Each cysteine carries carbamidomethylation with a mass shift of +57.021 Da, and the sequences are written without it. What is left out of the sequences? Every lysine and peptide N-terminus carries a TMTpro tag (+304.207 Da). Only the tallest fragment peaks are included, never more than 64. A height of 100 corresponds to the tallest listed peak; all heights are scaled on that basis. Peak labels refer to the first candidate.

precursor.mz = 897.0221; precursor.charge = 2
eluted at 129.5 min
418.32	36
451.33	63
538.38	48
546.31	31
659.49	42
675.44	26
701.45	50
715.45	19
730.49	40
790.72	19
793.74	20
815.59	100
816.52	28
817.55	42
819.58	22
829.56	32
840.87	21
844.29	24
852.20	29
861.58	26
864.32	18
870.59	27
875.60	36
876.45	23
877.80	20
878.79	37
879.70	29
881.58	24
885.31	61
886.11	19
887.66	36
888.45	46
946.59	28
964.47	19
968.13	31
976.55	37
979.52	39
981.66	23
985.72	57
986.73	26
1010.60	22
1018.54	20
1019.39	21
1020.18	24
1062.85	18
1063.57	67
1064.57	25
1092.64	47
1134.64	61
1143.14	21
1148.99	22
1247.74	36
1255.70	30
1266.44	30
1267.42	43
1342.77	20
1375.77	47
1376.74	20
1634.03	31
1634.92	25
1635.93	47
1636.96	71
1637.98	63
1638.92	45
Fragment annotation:
451.33: y1 +K
538.38: y2 +S
701.45: y3 +Y
829.56: y4 +Q
976.55: y5 +F
1063.57: y6 +S
1134.64: y7 +A
1247.74: y8 +L
1375.77: y9 +Q
418.32: b1 +L
546.31: b2 +Q
659.49: b3 +L
730.49: b4 +A
817.55: b5 +S
964.47: b6 +F
1092.64: b7 +Q
1255.70: b8 +Y
1342.77: b9 +S
946.59: b6-H2O
1064.57: y6+i
1376.74: y9+i
Proposed peptide: LQLASFQYSK
Est. probability: 0.99
PTMs: only the fixed ones; Monoisotopic mass: 1792.0380 Da; Mass error: -4.7 ppm; Cleavages seen: 9 of 9; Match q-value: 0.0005; Organism: Homo sapiens; Neutral mass: 1792.030 Da

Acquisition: Sample source (organism): Homo sapiens. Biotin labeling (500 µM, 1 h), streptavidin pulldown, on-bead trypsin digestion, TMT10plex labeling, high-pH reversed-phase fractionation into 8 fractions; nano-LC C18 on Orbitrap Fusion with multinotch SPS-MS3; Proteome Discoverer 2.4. The sample: strain: HEK293A; material: cells; extract: streptavidin pulldown of biotinylated proteins; multiplexed conditions: Galphaq(Q209L)-TurboID, Galphaq(wild type)-TurboID, TurboID-CaaX control. Enzyme: trypsin. Setup: Orbitrap Fusion, CID. The fragment scans are low resolution (about ±0.5 m/z).